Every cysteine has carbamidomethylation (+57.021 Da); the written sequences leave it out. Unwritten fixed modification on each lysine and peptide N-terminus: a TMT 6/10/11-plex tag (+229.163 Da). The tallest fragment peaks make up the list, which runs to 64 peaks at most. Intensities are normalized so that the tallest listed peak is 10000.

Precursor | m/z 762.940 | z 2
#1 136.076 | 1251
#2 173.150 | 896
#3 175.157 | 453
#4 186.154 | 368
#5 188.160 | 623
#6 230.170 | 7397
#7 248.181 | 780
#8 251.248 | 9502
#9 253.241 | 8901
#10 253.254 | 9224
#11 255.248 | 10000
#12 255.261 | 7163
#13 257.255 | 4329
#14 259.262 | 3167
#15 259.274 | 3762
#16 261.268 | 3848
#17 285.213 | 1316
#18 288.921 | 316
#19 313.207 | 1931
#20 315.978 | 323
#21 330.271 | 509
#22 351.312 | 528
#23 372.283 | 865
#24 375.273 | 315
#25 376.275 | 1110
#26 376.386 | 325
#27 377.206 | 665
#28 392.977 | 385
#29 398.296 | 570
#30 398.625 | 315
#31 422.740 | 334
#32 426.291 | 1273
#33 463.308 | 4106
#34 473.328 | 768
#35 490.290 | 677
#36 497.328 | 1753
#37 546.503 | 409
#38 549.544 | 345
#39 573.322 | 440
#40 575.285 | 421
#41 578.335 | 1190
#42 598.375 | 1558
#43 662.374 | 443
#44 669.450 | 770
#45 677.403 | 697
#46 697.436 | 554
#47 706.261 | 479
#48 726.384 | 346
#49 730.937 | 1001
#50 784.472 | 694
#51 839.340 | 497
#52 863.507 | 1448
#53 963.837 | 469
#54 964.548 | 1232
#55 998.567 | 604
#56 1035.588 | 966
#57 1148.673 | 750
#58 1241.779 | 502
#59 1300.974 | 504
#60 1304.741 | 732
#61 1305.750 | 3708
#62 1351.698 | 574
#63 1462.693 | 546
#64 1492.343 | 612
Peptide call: M(+15.99)LATVSVDSK [fairly high]
Mods: oxidation on M1; Chemical formula: C60[13C]8H119N13[15N]2O21S; Monoisotopic mass: 1523.8635 Da; Neutral mass: 1523.865 Da; Order not shown by the fragments: V5-S6
Identified fragments:
230.17 tag ion
376.28 y1
377.21 b1
426.29 b2-CH4SO
463.31 y2
490.29 b2
497.33 b3-CH4SO
578.34 y3
598.38 b4-CH4SO
662.37 b4
677.40 y4
730.94 prec-CH4SO²⁺
784.47 b6-CH4SO
863.51 y6
964.55 y7
998.57 b8-CH4SO
1035.59 y8
1148.67 y9

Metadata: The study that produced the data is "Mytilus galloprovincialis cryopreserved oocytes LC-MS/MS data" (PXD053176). Species of origin: Mytilus galloprovincialis. Experimental condition: material: oocytes; multiplexed conditions: seawater control, DMSO 1.5 M, ethylene glycol 1.5 M, each cryoprotectant with flash freezing or monitored slow freezing; fraction: 6. Digestion enzyme: trypsin. The mass spectrometer used for acquisition was LTQ Orbitrap Elite.